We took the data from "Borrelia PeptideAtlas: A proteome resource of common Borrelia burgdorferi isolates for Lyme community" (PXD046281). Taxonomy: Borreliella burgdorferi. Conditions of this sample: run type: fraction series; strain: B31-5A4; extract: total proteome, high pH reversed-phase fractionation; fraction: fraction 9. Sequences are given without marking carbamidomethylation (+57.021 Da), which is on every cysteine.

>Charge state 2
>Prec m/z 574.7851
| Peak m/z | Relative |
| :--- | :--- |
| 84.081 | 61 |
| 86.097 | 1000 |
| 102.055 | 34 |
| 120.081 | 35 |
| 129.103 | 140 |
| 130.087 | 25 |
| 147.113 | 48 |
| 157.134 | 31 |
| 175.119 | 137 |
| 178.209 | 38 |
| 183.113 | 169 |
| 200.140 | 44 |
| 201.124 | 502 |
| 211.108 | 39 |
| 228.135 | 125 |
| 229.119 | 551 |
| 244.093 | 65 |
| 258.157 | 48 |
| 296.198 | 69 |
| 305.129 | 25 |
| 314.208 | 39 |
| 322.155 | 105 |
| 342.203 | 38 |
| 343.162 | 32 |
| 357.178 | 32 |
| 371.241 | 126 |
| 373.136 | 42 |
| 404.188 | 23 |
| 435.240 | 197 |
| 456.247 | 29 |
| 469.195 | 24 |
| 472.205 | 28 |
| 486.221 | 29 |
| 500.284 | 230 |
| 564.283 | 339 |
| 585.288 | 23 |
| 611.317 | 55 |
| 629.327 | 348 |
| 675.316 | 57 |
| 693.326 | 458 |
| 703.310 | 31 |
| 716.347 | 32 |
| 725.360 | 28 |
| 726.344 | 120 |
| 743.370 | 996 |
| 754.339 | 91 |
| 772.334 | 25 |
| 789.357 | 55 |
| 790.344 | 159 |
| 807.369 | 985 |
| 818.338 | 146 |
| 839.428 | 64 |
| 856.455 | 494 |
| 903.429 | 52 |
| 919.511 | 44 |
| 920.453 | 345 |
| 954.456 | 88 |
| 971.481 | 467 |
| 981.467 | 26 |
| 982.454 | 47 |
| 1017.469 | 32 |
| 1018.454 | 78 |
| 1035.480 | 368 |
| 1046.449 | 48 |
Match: LDINEEIM[Oxidation]R 99%
Formula: C47H81N13O18S; Calculated monoisotopic mass: 1147.5543 Da; Share of listed intensity explained: 86%; Backbone bonds with an ion: 8 of 8
Fragment assignments:
- 175.119: y1
- 322.155: y2
- 435.240: y3
- 564.283: y4
- 693.326: y5
- 807.369: y6
- 404.188: y6++
- 920.453: y7
- 1035.480: y8
- 229.119: b2
- 342.203: b3
- 456.247: b4
- 585.288: b5
- 258.157: y2-CH4SO
- 305.129: y2-NH3
- 371.241: y3-CH4SO
- 500.284: y4-CH4SO
- 629.327: y5-CH4SO
- 675.316: y5-H2O
- 743.370: y6-CH4SO
- 789.357: y6-H2O
- 790.344: y6-NH3
- 856.455: y7-CH4SO
- 903.429: y7-NH3
- 971.481: y8-CH4SO
- 1017.469: y8-H2O
- 1018.454: y8-NH3
- 211.108: b2-H2O
- 201.124: a2
- 314.208: a3
- 200.140: int IN-CO
- 228.135: int IN
- 244.093: int NE
- 343.162: int DIN
- 357.178: int INE
- 373.136: int NEE
- 472.205: int DINE
- 486.221: int INEE
- 86.097: imm L/I
- 102.055: imm E